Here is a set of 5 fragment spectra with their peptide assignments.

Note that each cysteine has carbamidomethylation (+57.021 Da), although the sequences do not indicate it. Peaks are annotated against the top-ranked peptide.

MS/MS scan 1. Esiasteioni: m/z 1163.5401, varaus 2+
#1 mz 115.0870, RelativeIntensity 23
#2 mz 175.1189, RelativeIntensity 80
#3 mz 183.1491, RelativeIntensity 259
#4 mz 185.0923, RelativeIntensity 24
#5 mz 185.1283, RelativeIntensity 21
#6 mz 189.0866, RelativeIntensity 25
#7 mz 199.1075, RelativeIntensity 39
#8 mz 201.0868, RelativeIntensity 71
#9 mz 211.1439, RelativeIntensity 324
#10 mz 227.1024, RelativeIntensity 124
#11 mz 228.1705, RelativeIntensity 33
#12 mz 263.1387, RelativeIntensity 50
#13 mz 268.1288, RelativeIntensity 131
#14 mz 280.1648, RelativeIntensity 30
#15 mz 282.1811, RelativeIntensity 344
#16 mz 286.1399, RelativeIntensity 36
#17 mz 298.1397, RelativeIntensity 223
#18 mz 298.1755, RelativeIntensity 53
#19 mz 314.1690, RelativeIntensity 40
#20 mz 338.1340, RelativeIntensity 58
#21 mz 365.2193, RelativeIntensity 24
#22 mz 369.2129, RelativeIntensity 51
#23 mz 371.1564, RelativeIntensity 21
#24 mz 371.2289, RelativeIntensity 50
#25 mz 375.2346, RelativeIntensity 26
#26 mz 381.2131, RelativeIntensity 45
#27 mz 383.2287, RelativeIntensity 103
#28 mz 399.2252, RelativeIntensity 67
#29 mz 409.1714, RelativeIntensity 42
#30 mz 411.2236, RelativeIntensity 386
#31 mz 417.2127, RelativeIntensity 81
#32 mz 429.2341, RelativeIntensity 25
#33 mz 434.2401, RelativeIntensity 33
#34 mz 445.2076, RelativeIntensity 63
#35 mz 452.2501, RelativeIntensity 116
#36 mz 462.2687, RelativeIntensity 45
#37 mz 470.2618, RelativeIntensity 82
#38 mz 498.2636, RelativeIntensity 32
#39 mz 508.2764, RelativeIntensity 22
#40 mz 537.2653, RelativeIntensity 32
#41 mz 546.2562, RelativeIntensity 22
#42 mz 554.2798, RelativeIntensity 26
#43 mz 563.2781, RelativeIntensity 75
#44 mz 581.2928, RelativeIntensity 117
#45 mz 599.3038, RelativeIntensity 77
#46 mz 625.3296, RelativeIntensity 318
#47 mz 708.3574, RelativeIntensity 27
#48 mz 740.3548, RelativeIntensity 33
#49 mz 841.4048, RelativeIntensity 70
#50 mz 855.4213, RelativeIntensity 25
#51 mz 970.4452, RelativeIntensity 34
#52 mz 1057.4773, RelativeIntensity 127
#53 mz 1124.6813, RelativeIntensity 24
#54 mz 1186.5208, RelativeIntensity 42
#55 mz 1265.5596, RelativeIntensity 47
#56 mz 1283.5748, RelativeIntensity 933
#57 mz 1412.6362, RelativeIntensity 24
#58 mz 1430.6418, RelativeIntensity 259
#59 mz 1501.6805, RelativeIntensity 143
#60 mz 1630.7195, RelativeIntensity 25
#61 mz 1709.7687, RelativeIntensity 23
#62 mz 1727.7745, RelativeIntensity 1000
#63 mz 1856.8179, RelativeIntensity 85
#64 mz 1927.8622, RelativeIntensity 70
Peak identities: y15 1727.7745, y11 1283.5748, int(PLAE) 411.2236, int(PLA) 282.1811, int(PL) 211.1439, y5 625.3296, y12 1430.6418, int(PL-CO) 183.1491, int(AEP) 298.1397, y13 1501.6805, b3-H2O 268.1288, y9 1057.4773, int(EP) 227.1024, b6-H2O 581.2928, b5-H2O 452.2501, y16 1856.8179, b5 470.2618, y1 175.1189, b6 599.3038, int(AE) 201.0868, y7 841.4048, y17 1927.8622, b4 399.2252, int(PEAF) 445.2076, int(YSS) 338.1340, int(SPL) 298.1755, int(SPLA) 369.2129, a4 371.2289, y11-H2O 1265.5596, b4-H2O 381.2131, y4 462.2687, y10 1186.5208, int(LAE) 314.1690, int(EP-CO) 199.1075, b3 286.1399, y8 970.4452, y6 740.3548, int(SPL-H2O) 280.1648, y3 375.2346, y14 1630.7195, b2 189.0866, y12-H2O 1412.6362, int(SP) 185.0923, y15-H2O 1709.7687, int(PLAEP) 508.2764, int(LA) 185.1283
Proposed sequence: TSPLAEPEAFPESETDYSSIR - high, 99%
PTMs: none
Elemental formula: C101H152N24O39
Backbone bonds with an ion: 18 of 20
Stretches of unproven order: T1-S2, S19-I20

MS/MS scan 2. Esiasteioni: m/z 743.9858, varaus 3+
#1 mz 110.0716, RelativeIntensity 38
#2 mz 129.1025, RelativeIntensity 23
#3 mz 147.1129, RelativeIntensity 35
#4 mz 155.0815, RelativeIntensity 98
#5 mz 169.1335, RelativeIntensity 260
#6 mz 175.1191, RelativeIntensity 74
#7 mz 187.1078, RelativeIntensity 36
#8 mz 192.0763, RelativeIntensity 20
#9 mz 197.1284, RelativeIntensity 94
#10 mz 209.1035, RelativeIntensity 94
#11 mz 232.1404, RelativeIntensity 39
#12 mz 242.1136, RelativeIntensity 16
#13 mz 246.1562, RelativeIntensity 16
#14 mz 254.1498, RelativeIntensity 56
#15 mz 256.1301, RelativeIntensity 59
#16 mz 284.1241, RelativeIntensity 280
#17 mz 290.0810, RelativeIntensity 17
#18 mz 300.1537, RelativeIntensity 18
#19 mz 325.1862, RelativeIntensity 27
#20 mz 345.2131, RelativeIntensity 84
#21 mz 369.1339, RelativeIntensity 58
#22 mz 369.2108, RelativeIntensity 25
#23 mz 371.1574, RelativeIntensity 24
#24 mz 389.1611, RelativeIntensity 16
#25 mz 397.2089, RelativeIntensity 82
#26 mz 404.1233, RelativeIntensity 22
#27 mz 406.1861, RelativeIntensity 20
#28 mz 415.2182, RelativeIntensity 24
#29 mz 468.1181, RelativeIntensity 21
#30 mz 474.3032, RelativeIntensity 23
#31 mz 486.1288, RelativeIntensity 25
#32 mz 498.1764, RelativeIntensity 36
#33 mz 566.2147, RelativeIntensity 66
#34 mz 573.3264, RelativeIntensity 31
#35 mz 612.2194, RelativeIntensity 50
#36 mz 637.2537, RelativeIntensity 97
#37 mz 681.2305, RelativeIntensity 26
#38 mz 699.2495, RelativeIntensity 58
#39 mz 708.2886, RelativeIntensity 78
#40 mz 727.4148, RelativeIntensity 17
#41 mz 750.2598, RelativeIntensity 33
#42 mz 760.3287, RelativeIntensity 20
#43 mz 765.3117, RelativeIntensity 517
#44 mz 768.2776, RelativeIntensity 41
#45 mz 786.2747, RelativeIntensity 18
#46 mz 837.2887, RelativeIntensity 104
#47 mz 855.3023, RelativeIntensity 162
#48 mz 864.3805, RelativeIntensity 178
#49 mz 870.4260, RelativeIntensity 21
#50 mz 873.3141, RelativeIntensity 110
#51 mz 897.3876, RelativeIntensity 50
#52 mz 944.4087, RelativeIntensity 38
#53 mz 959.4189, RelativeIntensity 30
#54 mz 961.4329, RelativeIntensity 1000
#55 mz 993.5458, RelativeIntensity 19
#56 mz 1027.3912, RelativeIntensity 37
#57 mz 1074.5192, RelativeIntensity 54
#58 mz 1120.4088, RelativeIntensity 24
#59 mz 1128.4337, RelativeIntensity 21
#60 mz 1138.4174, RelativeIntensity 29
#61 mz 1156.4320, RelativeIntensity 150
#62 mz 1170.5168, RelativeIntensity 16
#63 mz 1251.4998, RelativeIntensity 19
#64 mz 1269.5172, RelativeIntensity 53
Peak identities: y9 961.4329, y7 765.3117, int(PGE) 284.1241, int(PV-CO) 169.1335, y8 864.3805, b8-H2O 855.3023, b11 1156.4320, b8 873.3141, int(PG) 155.0815, y5 637.2537, int(PV) 197.1284, b2 209.1035, int(PGEL) 397.2089, y6 708.2886, y1 175.1191, y4 566.2147, b6 699.2495, b3 369.1339, int(PVG) 254.1498, y10 1074.5192, b12 1269.5172, b5 612.2194, b7-H2O 768.2776, y9-NH3 944.4087, immonium H 110.0716, b10 1027.3912, b4 498.1764, b11-H2O 1138.4174, int(PVGA) 325.1862, int(SPGE) 371.1574, int(CEN) 404.1233, a11 1128.4337, y3 406.1861, b12-H2O 1251.4998, int(GEL) 300.1537, int(CE) 290.0810, y3-NH3 389.1611, int(SPG) 242.1136, y2 246.1562
Proposed sequence: AHCENSSSPGELPVGAACCAR - high, 99%
PTMs: only the fixed ones
Elemental formula: C87H140N30O33S3
Backbone bonds with an ion: 17 of 20
Stretches of unproven order: A1-H2, P9-G10

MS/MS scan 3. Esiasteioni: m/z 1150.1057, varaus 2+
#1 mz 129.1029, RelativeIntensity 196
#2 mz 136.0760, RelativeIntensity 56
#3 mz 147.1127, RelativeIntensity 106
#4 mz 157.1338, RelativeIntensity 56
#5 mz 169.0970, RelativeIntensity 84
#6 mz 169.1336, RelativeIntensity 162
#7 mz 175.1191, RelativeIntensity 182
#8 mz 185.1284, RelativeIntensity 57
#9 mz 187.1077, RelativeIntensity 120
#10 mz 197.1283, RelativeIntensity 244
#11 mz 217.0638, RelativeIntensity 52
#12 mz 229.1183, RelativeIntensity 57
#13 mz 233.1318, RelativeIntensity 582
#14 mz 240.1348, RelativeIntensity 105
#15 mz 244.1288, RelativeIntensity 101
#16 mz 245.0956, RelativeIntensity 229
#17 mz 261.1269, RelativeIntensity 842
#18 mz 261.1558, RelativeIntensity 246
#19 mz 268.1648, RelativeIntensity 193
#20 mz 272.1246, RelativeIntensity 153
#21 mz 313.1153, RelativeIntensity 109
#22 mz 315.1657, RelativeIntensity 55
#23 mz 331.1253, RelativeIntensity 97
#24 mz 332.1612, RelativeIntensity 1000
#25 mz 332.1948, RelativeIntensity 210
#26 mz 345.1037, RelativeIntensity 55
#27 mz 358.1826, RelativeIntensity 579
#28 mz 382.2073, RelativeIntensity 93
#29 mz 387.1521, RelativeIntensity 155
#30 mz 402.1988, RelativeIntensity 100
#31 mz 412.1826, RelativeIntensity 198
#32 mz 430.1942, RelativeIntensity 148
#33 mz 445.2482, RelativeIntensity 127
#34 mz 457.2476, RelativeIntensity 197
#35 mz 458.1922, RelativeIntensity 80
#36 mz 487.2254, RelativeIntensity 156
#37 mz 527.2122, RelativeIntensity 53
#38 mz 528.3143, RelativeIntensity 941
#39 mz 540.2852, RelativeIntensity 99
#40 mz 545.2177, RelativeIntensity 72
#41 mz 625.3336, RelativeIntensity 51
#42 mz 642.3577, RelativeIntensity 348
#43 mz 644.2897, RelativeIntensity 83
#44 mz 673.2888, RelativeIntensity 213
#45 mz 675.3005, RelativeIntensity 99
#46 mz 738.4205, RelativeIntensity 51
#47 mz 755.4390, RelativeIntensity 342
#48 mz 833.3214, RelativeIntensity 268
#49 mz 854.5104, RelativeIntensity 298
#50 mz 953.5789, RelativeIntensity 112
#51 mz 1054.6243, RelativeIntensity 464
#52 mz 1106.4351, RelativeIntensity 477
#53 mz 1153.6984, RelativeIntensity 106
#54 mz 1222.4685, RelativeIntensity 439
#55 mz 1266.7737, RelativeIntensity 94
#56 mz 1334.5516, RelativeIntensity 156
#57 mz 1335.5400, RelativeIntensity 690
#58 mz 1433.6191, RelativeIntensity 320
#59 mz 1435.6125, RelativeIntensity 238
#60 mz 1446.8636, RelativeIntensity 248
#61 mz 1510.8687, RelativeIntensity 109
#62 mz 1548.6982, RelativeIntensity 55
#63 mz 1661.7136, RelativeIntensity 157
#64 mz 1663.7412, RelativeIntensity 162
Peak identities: b3 332.1612, y5 528.3143, b2 261.1269, a2 233.1318, int(PM[Oxidation]L) 358.1826, y10 1054.6243, y6 642.3577, y7 755.4390, y8 854.5104, y14-CH4SO 1446.8636, y2 261.1558, b2-CH4SO 197.1283, int(PM[Oxidation]) 245.0956, y3 332.1948, int(PM[Oxidation]LV) 457.2476, y1-H2O 129.1029, b3-CH4SO 268.1648, b4 445.2482, y9 953.5789, y14 1510.8687, y11 1153.6984, y1 147.1127, y2-NH3 244.1288, b6 675.3005, y12 1266.7737, int(NPVA) 382.2073, int(IDDN) 458.1922, int(IA) 185.1284, int(ID) 229.1183, int(IA-CO) 157.1338, y3-NH3 315.1657, int(DDN) 345.1037, y7-NH3 738.4205, y6-NH3 625.3336
Proposed sequence: M[Oxidation]IAIDDNPM[Oxidation]LVTVVLNPVANK - high, 99%
PTMs: oxidation on M1 and oxidation on M9
Elemental formula: C100H171N25O32S2
Backbone bonds with an ion: 16 of 20
Stretches of unproven order: M1-I2, P8-M9, P17-V18

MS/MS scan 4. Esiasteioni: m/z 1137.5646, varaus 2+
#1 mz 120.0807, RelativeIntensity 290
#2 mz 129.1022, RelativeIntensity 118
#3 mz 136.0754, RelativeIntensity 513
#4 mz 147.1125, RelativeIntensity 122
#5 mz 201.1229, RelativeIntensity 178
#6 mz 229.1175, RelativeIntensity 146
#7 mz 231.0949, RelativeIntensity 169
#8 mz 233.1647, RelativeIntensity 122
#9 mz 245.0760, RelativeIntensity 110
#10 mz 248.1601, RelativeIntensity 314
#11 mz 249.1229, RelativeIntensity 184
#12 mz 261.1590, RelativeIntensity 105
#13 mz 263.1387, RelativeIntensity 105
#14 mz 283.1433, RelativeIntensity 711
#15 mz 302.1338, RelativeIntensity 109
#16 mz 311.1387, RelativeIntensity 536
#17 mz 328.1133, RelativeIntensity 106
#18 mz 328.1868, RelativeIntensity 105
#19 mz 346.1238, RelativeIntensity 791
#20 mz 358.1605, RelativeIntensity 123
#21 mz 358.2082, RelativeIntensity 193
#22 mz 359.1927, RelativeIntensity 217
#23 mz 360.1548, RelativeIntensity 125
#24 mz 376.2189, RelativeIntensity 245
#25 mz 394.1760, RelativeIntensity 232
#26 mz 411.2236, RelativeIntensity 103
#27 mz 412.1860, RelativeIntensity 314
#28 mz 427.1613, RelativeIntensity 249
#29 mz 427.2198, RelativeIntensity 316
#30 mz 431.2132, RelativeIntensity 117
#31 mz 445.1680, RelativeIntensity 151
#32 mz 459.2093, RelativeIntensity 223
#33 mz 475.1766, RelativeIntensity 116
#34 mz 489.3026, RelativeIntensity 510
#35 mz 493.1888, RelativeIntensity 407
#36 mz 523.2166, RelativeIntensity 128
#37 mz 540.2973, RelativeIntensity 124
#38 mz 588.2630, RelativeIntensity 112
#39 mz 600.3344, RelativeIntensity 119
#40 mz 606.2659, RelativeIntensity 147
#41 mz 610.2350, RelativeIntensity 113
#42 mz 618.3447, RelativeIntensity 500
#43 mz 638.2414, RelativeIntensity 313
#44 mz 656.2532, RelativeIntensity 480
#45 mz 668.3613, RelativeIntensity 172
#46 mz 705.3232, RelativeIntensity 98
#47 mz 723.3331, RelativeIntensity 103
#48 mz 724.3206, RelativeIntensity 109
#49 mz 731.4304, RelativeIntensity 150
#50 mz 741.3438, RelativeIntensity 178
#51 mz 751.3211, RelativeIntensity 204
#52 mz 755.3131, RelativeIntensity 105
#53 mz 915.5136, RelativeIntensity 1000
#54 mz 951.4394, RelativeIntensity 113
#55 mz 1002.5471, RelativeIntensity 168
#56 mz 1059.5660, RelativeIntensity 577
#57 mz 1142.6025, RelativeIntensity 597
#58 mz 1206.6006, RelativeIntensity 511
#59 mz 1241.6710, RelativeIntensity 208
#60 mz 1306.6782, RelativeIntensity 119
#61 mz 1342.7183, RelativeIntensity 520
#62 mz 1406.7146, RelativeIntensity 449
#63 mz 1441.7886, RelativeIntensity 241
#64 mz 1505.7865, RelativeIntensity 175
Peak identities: y8 915.5136, int(TED) 346.1238, a2 283.1433, y11-CH4SO 1142.6025, y10 1059.5660, b2 311.1387, y13-CH4SO 1342.7183, immonium Y 136.0754, y11 1206.6006, y4 489.3026, y5 618.3447, b5 656.2532, y13 1406.7146, int(FTED) 493.1888, int(PSIE) 427.2198, y2 248.1601, b3 412.1860, b5-H2O 638.2414, immonium F 120.0807, y3 376.2189, y14-CH4SO 1441.7886, b3-H2O 394.1760, int(TEDI) 459.2093, y3-NH3 359.1927, y12-CH4SO 1241.6710, b6-H2O 751.3211, y3-H2O 358.2082, int(FT) 249.1229, int(VT) 201.1229, y14 1505.7865, int(PSIELQ) 668.3613, int(TE) 231.0949, y9 1002.5471, y6 731.4304, int(DI) 229.1175, b4-H2O 523.2166, int(EDI) 358.1605, y1 147.1125, y5-H2O 600.3344, y1-H2O 129.1022, b8-H2O 951.4394, int(ED) 245.0760, int(TED-H2O) 328.1133, int(DIV) 328.1868
Proposed sequence: YFTEDIVTVM[Oxidation]GSPSIELQTK - high, 99%
PTMs: oxidation on M10
Elemental formula: C101H160N22O35S
Backbone bonds with an ion: 15 of 19
Stretches of unproven order: Y1-F2, E4-D5, T8-V9, P13-S14

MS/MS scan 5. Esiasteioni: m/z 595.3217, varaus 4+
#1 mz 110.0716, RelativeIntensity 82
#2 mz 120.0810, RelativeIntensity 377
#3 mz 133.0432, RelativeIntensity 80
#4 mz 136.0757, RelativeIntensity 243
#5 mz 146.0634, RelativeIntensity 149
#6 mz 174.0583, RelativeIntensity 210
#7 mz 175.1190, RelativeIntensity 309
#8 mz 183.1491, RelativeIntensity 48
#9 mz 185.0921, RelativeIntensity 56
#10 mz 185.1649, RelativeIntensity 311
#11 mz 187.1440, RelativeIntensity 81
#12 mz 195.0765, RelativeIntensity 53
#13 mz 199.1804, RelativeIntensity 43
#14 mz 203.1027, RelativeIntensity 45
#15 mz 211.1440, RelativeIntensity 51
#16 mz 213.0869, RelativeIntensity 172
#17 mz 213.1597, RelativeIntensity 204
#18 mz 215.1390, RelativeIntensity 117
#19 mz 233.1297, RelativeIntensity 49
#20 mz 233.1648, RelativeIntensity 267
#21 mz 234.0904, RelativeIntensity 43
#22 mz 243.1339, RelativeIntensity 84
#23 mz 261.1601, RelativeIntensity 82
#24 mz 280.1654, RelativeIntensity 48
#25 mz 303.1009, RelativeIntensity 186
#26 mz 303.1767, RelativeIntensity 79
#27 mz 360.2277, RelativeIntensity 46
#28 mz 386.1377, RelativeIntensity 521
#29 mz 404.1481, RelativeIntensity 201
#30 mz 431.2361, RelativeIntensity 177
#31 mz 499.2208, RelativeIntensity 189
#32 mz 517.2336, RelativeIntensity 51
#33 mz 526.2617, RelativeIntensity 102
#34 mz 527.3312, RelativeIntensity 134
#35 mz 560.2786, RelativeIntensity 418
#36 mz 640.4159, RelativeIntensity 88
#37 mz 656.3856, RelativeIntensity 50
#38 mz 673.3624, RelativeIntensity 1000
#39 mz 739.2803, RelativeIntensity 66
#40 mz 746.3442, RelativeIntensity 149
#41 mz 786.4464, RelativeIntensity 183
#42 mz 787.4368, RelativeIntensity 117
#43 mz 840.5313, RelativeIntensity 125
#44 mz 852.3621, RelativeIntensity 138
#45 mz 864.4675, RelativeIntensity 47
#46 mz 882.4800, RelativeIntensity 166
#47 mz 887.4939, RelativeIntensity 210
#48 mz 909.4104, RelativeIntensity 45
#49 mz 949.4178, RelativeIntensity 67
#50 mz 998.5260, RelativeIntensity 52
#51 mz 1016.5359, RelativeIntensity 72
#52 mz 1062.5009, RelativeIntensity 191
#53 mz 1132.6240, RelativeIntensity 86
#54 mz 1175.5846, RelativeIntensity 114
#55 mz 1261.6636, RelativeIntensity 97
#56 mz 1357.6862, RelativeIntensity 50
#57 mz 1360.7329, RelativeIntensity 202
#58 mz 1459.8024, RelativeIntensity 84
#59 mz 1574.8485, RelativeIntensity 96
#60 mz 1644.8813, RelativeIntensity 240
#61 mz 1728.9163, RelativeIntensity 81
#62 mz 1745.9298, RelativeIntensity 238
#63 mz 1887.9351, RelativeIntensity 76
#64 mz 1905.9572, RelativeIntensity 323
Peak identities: immonium F 120.0810, y16 1905.9572, a2 185.1649, y1 175.1190, y14 1644.8813, y15 1745.9298, b2 213.1597, y11 1360.7329, y7 882.4800, y10 1261.6636, y9 1132.6240, y12 1459.8024, immonium H 110.0716, y15-NH3 1728.9163, immonium C(cam) 133.0432, y16-H2O 1887.9351, y5 656.3856, y7-H2O 864.4675, b3 360.2277
Proposed sequence: VLFICTANVVEHIPEPLRDR - high, 99%
PTMs: only the fixed ones
Elemental formula: C106H172N30O30S
Backbone bonds with an ion: 12 of 19
Stretches of unproven order: V1-L2, A7-N8, H12-I13, P14-E15, P16-D19

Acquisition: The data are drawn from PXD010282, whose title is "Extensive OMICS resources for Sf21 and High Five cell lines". The study covers Spodoptera frugiperda and Trichoplusia ni. The protease here was trypsin. The peak lists were processed by MaxQuant, which moves fragments of known charge to their 1+ m/z.